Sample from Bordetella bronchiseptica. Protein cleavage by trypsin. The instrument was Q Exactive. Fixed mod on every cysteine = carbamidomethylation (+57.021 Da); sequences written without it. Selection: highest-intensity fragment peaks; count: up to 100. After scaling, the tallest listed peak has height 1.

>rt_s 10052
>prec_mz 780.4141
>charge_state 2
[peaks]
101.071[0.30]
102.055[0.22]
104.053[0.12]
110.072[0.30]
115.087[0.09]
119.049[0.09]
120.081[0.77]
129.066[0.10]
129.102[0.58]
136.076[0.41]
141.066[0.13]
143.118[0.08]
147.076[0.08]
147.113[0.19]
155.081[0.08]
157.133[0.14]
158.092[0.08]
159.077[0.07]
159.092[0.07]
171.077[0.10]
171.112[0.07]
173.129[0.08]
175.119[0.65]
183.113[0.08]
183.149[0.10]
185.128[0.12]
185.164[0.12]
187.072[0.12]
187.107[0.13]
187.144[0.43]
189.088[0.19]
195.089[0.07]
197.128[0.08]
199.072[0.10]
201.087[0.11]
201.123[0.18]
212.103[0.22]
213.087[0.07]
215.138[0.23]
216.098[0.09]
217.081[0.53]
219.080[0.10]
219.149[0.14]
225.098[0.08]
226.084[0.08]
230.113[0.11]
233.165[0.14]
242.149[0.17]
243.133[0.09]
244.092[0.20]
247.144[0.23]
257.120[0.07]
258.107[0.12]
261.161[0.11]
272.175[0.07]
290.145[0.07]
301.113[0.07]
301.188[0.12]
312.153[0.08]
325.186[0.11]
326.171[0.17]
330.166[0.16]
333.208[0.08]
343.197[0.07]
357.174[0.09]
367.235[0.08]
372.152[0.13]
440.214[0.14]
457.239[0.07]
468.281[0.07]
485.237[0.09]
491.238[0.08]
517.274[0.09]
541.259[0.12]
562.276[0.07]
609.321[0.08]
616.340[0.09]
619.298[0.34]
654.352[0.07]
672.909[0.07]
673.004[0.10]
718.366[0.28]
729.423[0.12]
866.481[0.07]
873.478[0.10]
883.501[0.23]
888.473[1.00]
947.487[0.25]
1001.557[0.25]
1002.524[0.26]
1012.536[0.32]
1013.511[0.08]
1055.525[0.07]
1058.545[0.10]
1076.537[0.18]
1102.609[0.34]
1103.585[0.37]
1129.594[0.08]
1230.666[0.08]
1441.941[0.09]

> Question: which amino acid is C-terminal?
R = arginine.

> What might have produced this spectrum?
SEIQTIGIVGAGAMGR
Reliability: 99%

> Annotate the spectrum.
101.071: imm Q | 102.055: imm E | 104.053: imm M | 158.092: y1-NH3 | 175.119: y1 | 189.088: a2 | 199.072: b2-H2O | 217.081: b2 | 312.153: b3-H2O | 325.186: IQT-H2O internal | 330.166: b3 | 343.197: IQT internal | 440.214: b4-H2O | 491.238: y5 | 541.259: b5-H2O | 562.276: y6 | 619.298: y7 | 718.366: y8 | 888.473: y10 | 1001.557: y11 | 1102.609: y12 | 1230.666: y13
Another precursor seems to contribute: AGENIEAM[+15.9949]IVNIDR/2 at m/z 780.89, with 129.066: b2 | 258.107: b3 | 290.145: y2 | 372.152: b4 | 485.237: b5 | 517.274: y4 | 616.340: y5 | 729.423: y6 | 1076.537: y9